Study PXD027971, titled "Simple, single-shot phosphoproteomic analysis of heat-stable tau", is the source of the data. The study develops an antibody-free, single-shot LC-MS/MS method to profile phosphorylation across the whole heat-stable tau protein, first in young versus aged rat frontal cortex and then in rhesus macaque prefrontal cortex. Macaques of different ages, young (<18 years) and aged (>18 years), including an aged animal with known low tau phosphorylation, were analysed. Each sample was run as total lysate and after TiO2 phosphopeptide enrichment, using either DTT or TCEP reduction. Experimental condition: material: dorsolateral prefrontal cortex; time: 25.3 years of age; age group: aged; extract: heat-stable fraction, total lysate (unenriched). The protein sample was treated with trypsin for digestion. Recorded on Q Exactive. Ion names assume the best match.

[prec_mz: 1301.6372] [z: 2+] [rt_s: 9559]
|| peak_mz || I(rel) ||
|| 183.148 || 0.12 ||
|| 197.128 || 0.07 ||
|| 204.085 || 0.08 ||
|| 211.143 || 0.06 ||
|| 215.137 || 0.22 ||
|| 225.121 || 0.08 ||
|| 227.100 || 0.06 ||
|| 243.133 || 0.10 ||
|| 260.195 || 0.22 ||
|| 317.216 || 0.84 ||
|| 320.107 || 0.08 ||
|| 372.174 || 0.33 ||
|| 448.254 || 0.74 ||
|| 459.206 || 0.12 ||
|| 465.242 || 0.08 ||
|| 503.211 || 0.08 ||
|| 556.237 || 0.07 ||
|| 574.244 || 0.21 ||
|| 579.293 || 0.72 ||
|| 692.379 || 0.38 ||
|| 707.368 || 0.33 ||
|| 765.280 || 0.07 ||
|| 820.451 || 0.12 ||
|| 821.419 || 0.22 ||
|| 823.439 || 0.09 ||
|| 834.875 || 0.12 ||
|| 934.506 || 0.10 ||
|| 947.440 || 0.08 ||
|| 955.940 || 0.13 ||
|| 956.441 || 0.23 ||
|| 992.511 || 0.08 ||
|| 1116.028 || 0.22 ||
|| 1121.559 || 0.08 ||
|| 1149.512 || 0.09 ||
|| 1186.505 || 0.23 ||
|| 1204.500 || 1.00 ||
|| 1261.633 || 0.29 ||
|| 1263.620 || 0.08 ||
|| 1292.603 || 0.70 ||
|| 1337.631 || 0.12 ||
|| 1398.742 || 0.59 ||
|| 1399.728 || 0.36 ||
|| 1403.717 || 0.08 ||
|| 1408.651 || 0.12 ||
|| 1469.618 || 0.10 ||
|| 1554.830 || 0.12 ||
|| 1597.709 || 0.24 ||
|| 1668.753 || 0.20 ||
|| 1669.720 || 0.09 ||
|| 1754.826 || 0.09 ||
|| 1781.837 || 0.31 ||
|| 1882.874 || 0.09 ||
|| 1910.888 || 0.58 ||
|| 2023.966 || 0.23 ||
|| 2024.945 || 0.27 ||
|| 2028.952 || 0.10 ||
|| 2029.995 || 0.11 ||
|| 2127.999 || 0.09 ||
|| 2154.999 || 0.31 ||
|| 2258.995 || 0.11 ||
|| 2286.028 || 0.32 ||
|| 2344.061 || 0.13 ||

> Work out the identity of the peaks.
260.195: y2; 317.216: y3; 448.254: y4; 579.293: y5; 692.379: y6; 821.419: y7; 934.506: y8; 1398.742: y13; 1554.830: y14; 1116.028: y20(2+); 243.133: b2; 372.174: b3; 503.211: b4; 574.244: b5; 1204.500: b10; 1469.618: b13; 1597.709: b14; 1668.753: b15; 834.875: b15(2+); 1781.837: b16; 1910.888: b17; 955.940: b17(2+); 2023.966: b18; 2154.999: b19; 2286.028: b20; 225.121: b2-H2O; 556.237: b5-H2O; 1186.505: b10-H2O; 947.440: b17-NH3(2+); 215.137: a2; 1882.874: a17; 1292.603: precursor-H2O(2+); 320.107: int. MMG; 465.242: int. PPAQA; 956.441: b17(2+) iso1

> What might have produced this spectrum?
EIEMASEEERPPAQALEIMMGLK (99%)

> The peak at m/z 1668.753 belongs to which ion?
Ion b15 is the peak at m/z 1668.753: the first 15 residues (EIEMASEEERPPAQA), charge 1+.